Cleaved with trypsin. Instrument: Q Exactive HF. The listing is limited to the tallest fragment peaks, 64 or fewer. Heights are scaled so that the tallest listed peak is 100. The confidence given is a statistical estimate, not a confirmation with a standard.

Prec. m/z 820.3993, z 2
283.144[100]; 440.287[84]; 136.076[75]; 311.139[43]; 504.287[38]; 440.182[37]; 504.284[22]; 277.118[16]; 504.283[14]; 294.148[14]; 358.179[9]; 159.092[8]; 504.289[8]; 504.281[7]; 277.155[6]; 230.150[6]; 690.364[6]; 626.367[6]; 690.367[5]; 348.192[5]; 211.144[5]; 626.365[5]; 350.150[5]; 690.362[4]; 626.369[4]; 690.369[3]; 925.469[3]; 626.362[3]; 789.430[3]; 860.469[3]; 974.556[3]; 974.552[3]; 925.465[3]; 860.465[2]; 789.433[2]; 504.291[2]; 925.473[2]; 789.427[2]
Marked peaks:
m/z 294.15: y2 +M[Oxidation]K
m/z 504.28: y4 +PL
m/z 690.36: y5 +W
m/z 311.14: b2 +YF
m/z 440.18: b3 +E
m/z 230.15: y2-CH4SO
m/z 277.12: y2-NH3
m/z 440.29: y4-CH4SO
m/z 626.37: y5-CH4SO
m/z 789.43: y6-CH4SO
m/z 860.47: y7-CH4SO
m/z 283.14: a2
m/z 211.14: internal PL
m/z 277.16: internal YL
m/z 348.19: internal YLA
m/z 350.15: internal YW
m/z 358.18: internal PLM[Oxidation]
m/z 136.08: imm(Y)
m/z 159.09: imm(W)
Putative peptide: YFEYLAYWPLM[Oxidation]K
Confidence: highly likely, 90%
Lower-ranked matches: n/a
Modified residues: oxidation on M11; Theoretical neutral mass: 1638.7792 Da; Mass error: +2.9 ppm; Backbone bonds with an ion: 5 of 11; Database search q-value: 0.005; Neutral mass: 1638.784 Da; Order not shown by the fragments: Y1-F2, Y4-Y7, P9-L10, M11-K12